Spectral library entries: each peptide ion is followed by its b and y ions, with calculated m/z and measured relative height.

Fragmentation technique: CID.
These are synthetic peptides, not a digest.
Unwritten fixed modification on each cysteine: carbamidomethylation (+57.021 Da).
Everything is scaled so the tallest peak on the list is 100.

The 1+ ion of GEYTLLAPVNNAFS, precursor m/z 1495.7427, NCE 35
[451.182, 1] <b4>
[677.350, 2] <b6>
[748.362, 100] <y7>
[819.400, 33] <y8>
[845.440, 3] <b8>
[932.484, 8] <y9>
[944.509, 6] <b9>
[1045.568, 4] <y10>
[1058.552, 4] <b10>
[1146.615, 3] <y11>
[1172.595, 7] <b11>
[1243.632, 17] <b12>
[1309.679, 3] <y12>
[1390.700, 23] <b13>

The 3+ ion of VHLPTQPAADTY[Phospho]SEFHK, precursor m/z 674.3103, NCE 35
[216.124, 2] <y3²⁺>
[237.135, 15] <b2>
[284.172, 2] <y2>
[350.219, 24] <b3>
[387.219, 3] <b7²⁺>
[422.737, 2] <b8²⁺>
[431.240, 3] <y3>
[445.676, 2] <y6²⁺>
[447.271, 2] <b4>
[458.256, 3] <b9²⁺>
[496.200, 6] <y7²⁺>
[515.769, 2] <b10²⁺>
[548.319, 3] <b5>
[553.713, 6] <y8²⁺>
[560.283, 27] <y4>
[566.293, 4] <b11²⁺>
[589.232, 9] <y9²⁺>
[624.750, 4] <y10²⁺>
[647.315, 9] <y5>
[687.808, 3] <b12²⁺>
[731.324, 1] <b13²⁺>
[737.306, 2] <y12²⁺>
[773.430, 7] <b7>
[787.830, 6] <y13²⁺>
[795.845, 2] <b14²⁺>
[836.356, 100] <y14²⁺>
[844.468, 5] <b8>
[869.380, 1] <b15²⁺>
[890.344, 5] <y6>
[892.898, 77] <y15²⁺>
[915.505, 4] <b9>
[937.909, 3] <b16²⁺>
[961.428, 1] <y16²⁺>
[991.392, 6] <y7>
[1030.532, 2] <b10>
[1106.419, 8] <y8>
[1177.456, 5] <y9>
[1345.546, 7] <y11>

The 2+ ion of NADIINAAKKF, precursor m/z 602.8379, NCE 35
[186.087, 35] <b2>
[282.679, 8] <y5²⁺>
[294.181, 34] <y2>
[301.114, 54] <b3>
[396.242, 5] <y7²⁺>
[414.198, 45] <b4>
[422.276, 16] <y3>
[452.784, 20] <y8²⁺>
[456.251, 2] <b9²⁺>
[493.313, 20] <y4>
[510.298, 88] <y9²⁺>
[520.298, 12] <b10²⁺>
[527.282, 21] <b5>
[545.816, 48] <y10²⁺>
[564.350, 24] <y5>
[641.325, 4] <b6>
[678.393, 73] <y6>
[712.362, 14] <b7>
[783.400, 22] <b8>
[791.477, 100] <y7>
[904.561, 44] <y8>
[911.495, 12] <b9>
[1019.588, 44] <y9>
[1039.589, 8] <b10>

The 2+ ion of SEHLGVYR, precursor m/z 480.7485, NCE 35
[175.119, 1] <y1>
[217.082, 3] <b2>
[338.182, 5] <y2>
[354.141, 19] <b3>
[372.711, 100] <y6²⁺>
[437.251, 5] <y3>
[467.225, 19] <b4>
[494.272, 48] <y4>
[524.246, 2] <b5>
[607.356, 27] <y5>
[623.315, 4] <b6>
[744.415, 9] <y6>
[786.378, 2] <b7>

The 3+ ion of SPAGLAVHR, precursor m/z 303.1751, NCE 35
[175.119, 4] <y1>
[185.092, 13] <b2>
[206.127, 3] <y3²⁺>
[241.645, 6] <y4²⁺>
[256.129, 4] <b3>
[312.178, 10] <y2>
[313.151, 3] <b4>
[326.698, 27] <y6²⁺>
[362.217, 100] <y7²⁺>
[367.203, 1] <b8²⁺>
[411.246, 20] <y3>
[426.235, 2] <b5>
[482.283, 5] <y4>
[497.272, 3] <b6>